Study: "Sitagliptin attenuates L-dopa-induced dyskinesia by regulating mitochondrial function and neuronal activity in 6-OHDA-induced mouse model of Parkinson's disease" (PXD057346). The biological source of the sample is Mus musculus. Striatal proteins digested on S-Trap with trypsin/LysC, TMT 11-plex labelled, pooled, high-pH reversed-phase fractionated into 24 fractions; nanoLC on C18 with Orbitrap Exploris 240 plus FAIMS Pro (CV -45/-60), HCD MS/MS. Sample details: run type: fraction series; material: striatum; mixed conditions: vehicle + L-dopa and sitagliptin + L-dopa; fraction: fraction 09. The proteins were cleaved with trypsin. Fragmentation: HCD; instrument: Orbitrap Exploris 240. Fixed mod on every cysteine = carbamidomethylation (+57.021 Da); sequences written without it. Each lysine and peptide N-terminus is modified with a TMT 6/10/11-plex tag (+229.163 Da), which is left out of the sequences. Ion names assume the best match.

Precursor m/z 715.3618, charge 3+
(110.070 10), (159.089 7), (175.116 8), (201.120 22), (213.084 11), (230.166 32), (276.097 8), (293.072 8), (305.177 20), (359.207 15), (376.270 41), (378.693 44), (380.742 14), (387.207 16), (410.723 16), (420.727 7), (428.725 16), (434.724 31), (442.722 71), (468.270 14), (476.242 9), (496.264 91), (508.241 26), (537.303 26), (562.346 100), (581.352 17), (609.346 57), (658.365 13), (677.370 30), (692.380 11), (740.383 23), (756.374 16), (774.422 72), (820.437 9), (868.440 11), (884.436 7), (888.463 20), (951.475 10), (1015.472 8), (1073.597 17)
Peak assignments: 376.27 y(1) +K, 562.35 y(2) +W, 677.37 y(3) +D, 774.42 y(4) +P, 888.46 y(5) +N, 359.21 b(1) +E, 496.26 b(2) +H, 609.35 b(3) +I, 305.18 b(3)++, 756.37 b(4) +M(+15.99), 378.69 b(4)++, 884.44 b(5) +Q, 442.72 b(5)++, 1015.47 b(6) +M, 508.24 b(6)++, 692.38 b(4)-CH4SO, 820.44 b(5)-CH4SO, 951.48 b(6)-CH4SO, 468.27 a(2), 581.35 a(3), 213.08 internal-PD, 276.10 internal-M(+15.99)Q, 110.07 imm. H, 159.09 imm. W, 230.17 intact tag
Possible sequences:
  EHIM(+15.99)QMLQNPDWK: moderate, 65%
  EHIMQM(+15.99)LQNPDWK: very low, 30%
Too few site-determining ions to place the modification firmly.